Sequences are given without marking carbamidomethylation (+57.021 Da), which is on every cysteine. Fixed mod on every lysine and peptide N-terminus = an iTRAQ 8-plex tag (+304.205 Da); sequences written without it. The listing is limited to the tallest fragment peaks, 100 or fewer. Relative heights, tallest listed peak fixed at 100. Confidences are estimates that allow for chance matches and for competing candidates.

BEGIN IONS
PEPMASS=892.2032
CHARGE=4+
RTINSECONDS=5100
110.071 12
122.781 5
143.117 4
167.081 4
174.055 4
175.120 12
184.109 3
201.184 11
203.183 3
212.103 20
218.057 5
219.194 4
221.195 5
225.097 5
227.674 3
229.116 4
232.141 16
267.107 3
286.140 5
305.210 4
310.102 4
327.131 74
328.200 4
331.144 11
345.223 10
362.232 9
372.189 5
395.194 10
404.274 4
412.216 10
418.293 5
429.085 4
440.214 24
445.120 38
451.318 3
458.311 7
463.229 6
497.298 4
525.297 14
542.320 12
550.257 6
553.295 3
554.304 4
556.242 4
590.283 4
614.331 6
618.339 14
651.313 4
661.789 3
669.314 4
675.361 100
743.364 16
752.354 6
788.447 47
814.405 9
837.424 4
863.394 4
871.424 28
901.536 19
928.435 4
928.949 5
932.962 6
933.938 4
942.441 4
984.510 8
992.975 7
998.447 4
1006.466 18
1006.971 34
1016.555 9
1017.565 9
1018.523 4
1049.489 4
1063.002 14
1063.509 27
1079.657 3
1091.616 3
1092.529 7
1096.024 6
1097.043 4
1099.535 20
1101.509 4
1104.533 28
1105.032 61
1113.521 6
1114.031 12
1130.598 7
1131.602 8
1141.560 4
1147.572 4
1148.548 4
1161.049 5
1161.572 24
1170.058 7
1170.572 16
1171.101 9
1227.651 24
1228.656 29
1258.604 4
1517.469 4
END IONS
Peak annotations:
- 175.12: y1 +R
- 232.14: y2 +G
- 345.22: y3 +I
- 458.31: y4 +I
- 618.34: y5 +C
- 675.36: y6 +G
- 788.45: y7 +I
- 901.54: y8 +L
- 1016.56: y9 +D
- 1130.60: y10 +N
- 1227.65: y11 +P
- 614.33: y11++
- 362.23: b1 +G
- 525.30: b2 +Y
- 743.36: b3 +W[+31.9898]
- 814.41: b4 +A
- 871.42: b5 +G
- 984.51: b6 +L
- 1099.54: b7 +D
- 1170.57: b8 +A
- 1006.47: b16++
- 1063.00: b17++ +L
- 1113.52: b18++ +T
- 328.20: y3-NH3
- 1104.53: b18-H2O++
- 1105.03: b18-NH3++
- 1161.57: b19-NH3++
- 497.30: a2
- 184.11: internal PN-CO
- 212.10: internal PN
- 218.06: internal GC
- 225.10: internal SH
- 229.12: internal LD
- 267.11: internal HE
- 286.14: internal GLD
- 327.13: internal PND
- 331.14: internal IGC
- 440.21: internal IPND
- 553.30: internal PNDLI
- 110.07: Imm-H
- 305.21: intact tag
- 1006.97: b16++ 13C
- 1017.57: y9 13C
- 1063.51: b17++ 13C
- 1114.03: b18++ 13C
- 1131.60: y10 13C
- 1228.66: y11 13C
Ranked matches:
#1 GYW[+31.9898]AGLDASAQTTSHELTIPNDLIGCIIGR - 90%
Explained intensity: 74%
Protein match: Poly(rC) binding protein 2 (Pcbp2, A0A8I6AP00)
Location: 273-302

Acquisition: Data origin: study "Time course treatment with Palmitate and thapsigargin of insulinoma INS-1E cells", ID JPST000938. Organism of origin: Rattus rattus. Sample conditions: material: INS-1E insulinoma cells; strain: INS-1E. The enzyme used for digestion was trypsin. MS/MS on LTQ Orbitrap Velos, fragmentation by HCD.